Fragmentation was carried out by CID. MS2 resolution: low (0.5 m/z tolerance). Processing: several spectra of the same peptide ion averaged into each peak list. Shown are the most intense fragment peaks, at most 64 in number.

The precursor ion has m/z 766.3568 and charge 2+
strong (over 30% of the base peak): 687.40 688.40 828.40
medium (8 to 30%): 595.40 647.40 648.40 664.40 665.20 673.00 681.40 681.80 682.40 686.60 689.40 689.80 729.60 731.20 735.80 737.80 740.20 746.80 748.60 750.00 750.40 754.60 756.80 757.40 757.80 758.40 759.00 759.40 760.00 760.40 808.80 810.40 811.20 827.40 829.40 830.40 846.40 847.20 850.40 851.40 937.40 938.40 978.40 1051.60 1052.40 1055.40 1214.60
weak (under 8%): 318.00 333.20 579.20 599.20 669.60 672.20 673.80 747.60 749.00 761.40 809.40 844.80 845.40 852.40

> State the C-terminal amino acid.
Lysine, symbol K.

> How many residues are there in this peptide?
Residues: 13.

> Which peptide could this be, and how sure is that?
- GLFYNSYPEQEGK | firm, 99%

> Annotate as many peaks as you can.
333.20 y3, 687.40 y6, 850.40 y7, 937.40 y8, 1051.60 y9, 1214.60 y10, 681.40 y11(2+), 318.00 b3, 595.40 b5, 845.40 b7, 664.40 b6-H2O, 827.40 b7-H2O, 828.40 b7-NH3, 757.40 prec-H2O(2+), 688.40 y6+i, 829.40 b7-NH3+i, 938.40 y8+i, 1052.40 y9+i